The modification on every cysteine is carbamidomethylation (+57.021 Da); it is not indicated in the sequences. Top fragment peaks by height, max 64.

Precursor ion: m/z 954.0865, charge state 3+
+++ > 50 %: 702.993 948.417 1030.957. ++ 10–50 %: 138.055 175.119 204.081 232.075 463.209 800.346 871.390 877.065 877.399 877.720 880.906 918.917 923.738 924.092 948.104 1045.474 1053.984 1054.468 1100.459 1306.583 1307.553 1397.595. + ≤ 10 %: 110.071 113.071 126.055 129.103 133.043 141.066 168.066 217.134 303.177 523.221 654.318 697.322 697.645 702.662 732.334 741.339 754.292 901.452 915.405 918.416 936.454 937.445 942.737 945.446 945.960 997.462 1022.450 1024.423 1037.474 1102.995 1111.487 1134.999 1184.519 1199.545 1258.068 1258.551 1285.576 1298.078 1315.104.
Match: CAPFYN(+0.98)NRPWRPAEGQDAHECQR
Reliability: probable
PTMs: deamidation on N6; Monoisotopic mass: 2859.2354 Da; Error: +0.8 ppm; Cleavages seen: 12 of 22; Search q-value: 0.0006; Protein: Laminin subunit beta-3 (LAMB3, Q13751); Position in protein: 293-315
Annotated peaks:
* 175.119 = y1
* 303.177 = y2
* 463.209 = y3
* 800.346 = y6
* 1100.459 = y9
* 1397.595 = y12
* 918.917 = y15^2
* 1053.984 = y17^2
* 1111.487 = y18^2
* 1315.104 = y21^2
* 877.065 = y21^3
* 232.075 = b2
* 754.292 = b6
* 1024.423 = b8
* 1307.553 = b10
* 732.334 = b11^2
* 880.906 = b14^2
* 1030.957 = b17^2
* 1134.999 = b19^2
* 1199.545 = b20^2
* 1045.474 = y17-NH3^2
* 1102.995 = y18-NH3^2
* 1184.519 = y19-NH3^2
* 1258.068 = y20-NH3^2
* 1306.583 = y21-NH3^2
* 1022.450 = b17-NH3^2
* 133.043 = a1
* 204.081 = a2
* 948.417 = p-NH3^3
* 523.221 = internal PFYN(+0.98)
* 110.071 = immonium H
* 877.399 = y21^3 isotope

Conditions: The sample analysed here came from Homo sapiens. Sample conditions: material: integrin adhesion complexes from keratinocytes; time: 72 h culture; extract: DTBP-crosslinked integrin adhesion complex isolation, in-gel trypsin digestion. Proteins were subjected to digestion with trypsin. Note that the instrument was Q Exactive HF.